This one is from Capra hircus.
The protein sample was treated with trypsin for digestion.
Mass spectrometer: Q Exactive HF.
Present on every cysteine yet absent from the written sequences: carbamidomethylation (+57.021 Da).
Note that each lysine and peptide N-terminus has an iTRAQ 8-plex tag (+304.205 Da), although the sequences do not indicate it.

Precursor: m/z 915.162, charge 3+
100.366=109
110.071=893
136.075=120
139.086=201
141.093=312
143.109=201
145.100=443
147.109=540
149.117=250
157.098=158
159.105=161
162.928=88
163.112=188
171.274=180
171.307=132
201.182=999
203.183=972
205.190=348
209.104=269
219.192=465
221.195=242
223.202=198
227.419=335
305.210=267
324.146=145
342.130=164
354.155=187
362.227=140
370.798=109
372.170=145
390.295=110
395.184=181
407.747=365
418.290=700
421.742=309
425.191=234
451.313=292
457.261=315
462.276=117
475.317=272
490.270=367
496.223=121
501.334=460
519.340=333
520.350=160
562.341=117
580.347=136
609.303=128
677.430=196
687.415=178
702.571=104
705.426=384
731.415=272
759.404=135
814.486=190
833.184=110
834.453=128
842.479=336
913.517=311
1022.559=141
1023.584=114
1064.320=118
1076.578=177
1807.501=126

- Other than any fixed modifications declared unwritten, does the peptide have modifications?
  No modification to report.

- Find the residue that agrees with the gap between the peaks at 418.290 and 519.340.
  Spacing 101.050 -> threonine (T), residue mass 101.048.

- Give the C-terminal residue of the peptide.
  Lysine, symbol K.

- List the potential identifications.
  LTWHAYPEDAENKEK, very high

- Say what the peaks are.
  451.31 (y1), 834.45 (y9²⁺), 418.29 (b1), 519.34 (b2), 705.43 (b3), 842.48 (b4), 421.74 (b4²⁺), 913.52 (b5), 457.26 (b5²⁺), 1076.58 (b6), 501.33 (b2-H2O), 687.42 (b3-H2O), 677.43 (a3), 814.49 (a4), 342.13 (internal-PED), 395.18 (internal-WHA), 425.19 (internal-TWH), 110.07 (imm(H)), 136.08 (imm(Y)), 305.21 (intact tag)

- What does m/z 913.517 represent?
  At m/z 913.517: b5, corresponding to the first 5 residues (LTWHA), charge 1+.

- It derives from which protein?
  Chromobox 5 (CBX5, A0A452G643), residues 172 to 186.

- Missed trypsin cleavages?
  missed=1; after K13.

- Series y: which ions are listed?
  y1 and y9.